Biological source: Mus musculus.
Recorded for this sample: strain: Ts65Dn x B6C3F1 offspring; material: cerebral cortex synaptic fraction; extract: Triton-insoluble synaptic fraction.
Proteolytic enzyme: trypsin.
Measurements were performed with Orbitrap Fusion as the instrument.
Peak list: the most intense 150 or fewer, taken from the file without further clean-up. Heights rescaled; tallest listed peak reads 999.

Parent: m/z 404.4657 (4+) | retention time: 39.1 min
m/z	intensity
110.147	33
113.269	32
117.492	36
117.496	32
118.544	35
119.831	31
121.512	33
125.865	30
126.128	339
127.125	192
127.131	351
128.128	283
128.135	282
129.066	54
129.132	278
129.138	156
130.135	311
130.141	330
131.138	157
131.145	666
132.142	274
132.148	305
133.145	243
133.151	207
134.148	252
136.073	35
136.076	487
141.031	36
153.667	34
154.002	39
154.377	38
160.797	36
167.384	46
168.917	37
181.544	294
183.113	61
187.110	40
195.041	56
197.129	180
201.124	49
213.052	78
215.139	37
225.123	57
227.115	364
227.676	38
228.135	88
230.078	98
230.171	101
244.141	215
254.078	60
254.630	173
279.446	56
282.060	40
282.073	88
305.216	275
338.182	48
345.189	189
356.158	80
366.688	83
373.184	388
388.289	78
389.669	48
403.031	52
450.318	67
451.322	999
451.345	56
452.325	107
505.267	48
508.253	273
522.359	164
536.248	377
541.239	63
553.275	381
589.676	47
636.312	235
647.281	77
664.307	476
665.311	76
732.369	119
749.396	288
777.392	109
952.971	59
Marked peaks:
451.32 y1 +K(+304.21)
522.36 y2 +A
244.14 b2 +SR
373.18 b3 +E
536.25 b4 +Y
664.31 b5 +Q
777.39 b6 +L
227.12 b2-17
356.16 b3-17
647.28 b5-17
345.19 a3
508.25 a4
636.31 a5
749.40 a6
228.14 internal LN
230.08 internal ND
136.08 immonium Y
305.22 tag ion
126.13 reporter ion
127.13 reporter ion
127.13 reporter ion
128.13 reporter ion
128.14 reporter ion
129.13 reporter ion
129.14 reporter ion
130.14 reporter ion
130.14 reporter ion
131.14 reporter ion
131.15 reporter ion
132.14 reporter ion
132.15 reporter ion
133.15 reporter ion
133.15 reporter ion
134.15 reporter ion
452.33 y1 13C
665.31 b5 13C
Peptide call: SREYQLNDSAK(+304.21), probability 99%
Modified residues: a TMTpro tag on K11
Elemental formula: C62[13C]7H112N18[15N]2O24
Monoisotopic mass: 1613.8334 Da
Explained intensity: 76%
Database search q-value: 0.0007
From protein: Guanine nucleotide-binding protein G(o) subunit alpha (Gnao1, P18872)
Residues: 144-154
Species: Mus musculus
Neutral mass: 1613.834 Da
Order not shown by the fragments: S1-R2, N7-S9